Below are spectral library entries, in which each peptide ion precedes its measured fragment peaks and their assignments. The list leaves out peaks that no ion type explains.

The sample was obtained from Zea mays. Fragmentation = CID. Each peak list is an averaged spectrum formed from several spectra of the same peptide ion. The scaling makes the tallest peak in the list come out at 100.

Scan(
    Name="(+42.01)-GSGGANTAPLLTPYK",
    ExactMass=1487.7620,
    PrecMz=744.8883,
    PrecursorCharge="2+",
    mzs=[301.109, 407.222, 508.267, 569.223, 587.231, 621.350, 640.257, 658.269, 686.850, 831.487, 902.521, 1003.570, 1100.592, 1117.605],
    intensities=[28, 47, 36, 25, 31, 10, 31, 6, 8, 100, 44, 37, 8, 19],
    assignment=["b4+", "y3+", "y4+", "b7-H2O+", "b7+", "y5+", "b8-H2O+", "b8+", "y14-NH3++", "y7+", "y8+", "y9+", "y10-NH3+", "y10+"]
)
Confidence: confident

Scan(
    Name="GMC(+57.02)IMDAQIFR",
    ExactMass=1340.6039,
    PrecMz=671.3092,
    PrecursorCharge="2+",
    mzs=[321.093, 322.181, 349.093, 375.191, 435.266, 520.181, 546.293, 563.320, 617.328, 634.358, 662.298, 749.383, 750.373, 751.387, 880.419, 993.506, 1153.544],
    intensities=[4, 5, 18, 4, 4, 5, 5, 13, 4, 16, 6, 55, 30, 5, 100, 24, 8],
    assignment=["a3+", "y2+", "b3+", "y6++", "y3+", "internal C(+57.02)IMD", "y4-NH3+", "y4+", "y5-NH3+", "y5+", "prec-H2O++", "y6+", "y6+ M+1", "y6+ M+2", "y7+", "y8+", "y9+"]
)
Confidence: confident

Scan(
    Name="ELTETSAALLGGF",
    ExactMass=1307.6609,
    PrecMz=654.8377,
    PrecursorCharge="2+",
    mzs=[215.139, 223.106, 280.124, 326.163, 344.175, 393.208, 455.208, 473.220, 506.289, 556.253, 574.276, 577.322, 643.282, 648.366, 661.302, 704.336, 714.321, 732.331, 785.357, 803.367, 888.465, 898.445, 916.447, 1011.515, 1048.514, 1086.559],
    intensities=[11, 16, 15, 6, 6, 28, 16, 9, 7, 10, 7, 6, 14, 7, 7, 4, 25, 22, 63, 100, 5, 41, 51, 8, 9, 4],
    assignment=["a2+", "y2+", "y3+", "b3-H2O+", "b3+", "y4+", "b4-H2O+", "b4+", "y5+", "b5-H2O+", "b5+", "y6+", "b6-H2O+", "y7+", "b6+", "a7+", "b7-H2O+", "b7+", "b8-H2O+", "b8+", "a9+", "b9-H2O+", "b9+", "b10-H2O+", "y11-H2O+", "b11+"]
)
Confidence: confident

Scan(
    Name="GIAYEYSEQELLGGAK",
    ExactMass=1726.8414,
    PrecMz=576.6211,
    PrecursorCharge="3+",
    mzs=[218.148, 242.147, 275.172, 332.191, 345.138, 364.149, 365.157, 399.229, 405.213, 445.275, 456.168, 506.257, 527.206, 534.254, 558.360, 597.804, 653.814, 687.399, 697.317, 743.850, 770.365, 779.371, 798.433, 815.453, 895.379, 944.503, 1031.533, 1194.598],
    intensities=[9, 30, 35, 100, 31, 27, 10, 12, 11, 67, 26, 11, 25, 29, 33, 9, 18, 88, 14, 10, 9, 10, 14, 35, 9, 12, 19, 12],
    assignment=["y2+", "b3+", "y3+", "y4+", "internal SEQ", "internal AYE", "internal AYE M+1", "y8-H2O++", "b4+", "y5+", "internal YEY", "a5+", "internal AYEY", "b5+", "y6+", "y11++", "y12-NH3++", "y7+", "b6+", "y13++", "y14-H2O++", "y14++", "y8-NH3+", "y8+", "b8-H2O+", "y9+", "y10+", "y11+"]
)
Confidence: confident